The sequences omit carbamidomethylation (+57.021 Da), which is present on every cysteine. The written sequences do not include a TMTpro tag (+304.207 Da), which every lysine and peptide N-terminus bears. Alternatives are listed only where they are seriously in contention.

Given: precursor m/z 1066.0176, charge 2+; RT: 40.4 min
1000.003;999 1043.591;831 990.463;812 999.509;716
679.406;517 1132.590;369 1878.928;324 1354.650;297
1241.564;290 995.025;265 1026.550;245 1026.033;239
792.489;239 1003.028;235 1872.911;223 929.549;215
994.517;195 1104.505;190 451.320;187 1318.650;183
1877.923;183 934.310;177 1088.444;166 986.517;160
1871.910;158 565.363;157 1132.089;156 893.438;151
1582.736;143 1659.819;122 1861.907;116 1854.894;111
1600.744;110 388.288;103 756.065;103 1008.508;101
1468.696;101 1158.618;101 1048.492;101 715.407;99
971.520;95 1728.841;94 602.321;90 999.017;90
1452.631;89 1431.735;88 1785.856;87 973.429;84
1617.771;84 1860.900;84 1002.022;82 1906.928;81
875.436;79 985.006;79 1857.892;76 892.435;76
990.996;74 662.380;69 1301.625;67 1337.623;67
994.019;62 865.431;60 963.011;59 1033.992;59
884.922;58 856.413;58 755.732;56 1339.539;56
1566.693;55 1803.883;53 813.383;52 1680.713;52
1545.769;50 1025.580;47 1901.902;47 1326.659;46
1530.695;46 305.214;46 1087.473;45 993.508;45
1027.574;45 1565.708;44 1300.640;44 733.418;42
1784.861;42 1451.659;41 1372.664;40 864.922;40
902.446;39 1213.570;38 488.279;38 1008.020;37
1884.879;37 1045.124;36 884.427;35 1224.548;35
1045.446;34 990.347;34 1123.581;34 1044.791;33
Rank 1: S(+79.97)NNLCDNHINNK
P(correct): 99%
Monoisotopic mass: 2130.0174 Da; Mass error: +1.5 ppm; Intensity explained: 40%; From protein: CSTF domain-containing protein, putative (PF3D7_0933000, Q8I0W1); Residues: 109-120; Precursor neutral mass: 2130.021 Da
Labelled peaks: y6 1043.591 | b6-H3PO4 990.463 | y3 679.406 | b9-H3PO4 1354.650 | b8-H3PO4 1241.564 | y4 792.489 | y5 929.549 | b7-H3PO4 1104.505 | y1 451.320 | y8 1318.650 | b6 1088.444 | y2 565.363 | b11-H3PO4 1582.736 | y11 1659.819 | b10-H3PO4 1468.696 | y7 1158.618 | b4-H3PO4 715.407 | b3-H3PO4 602.321 | b9 1452.631 | y9 1431.735 | b5-H3PO4 875.436 | y3-NH3 662.380 | y8-NH3 1301.625 | b8 1339.539 | b4 813.383 | b11 1680.713 | y10 1545.769 | whole tag 305.214 | y8-H2O 1300.640 | b2-H3PO4 488.279

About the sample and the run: Sample origin: Plasmodium falciparum 3D7. The digest was prepared with trypsin. The instrument in this experiment was Orbitrap Eclipse; ions were fragmented by CID.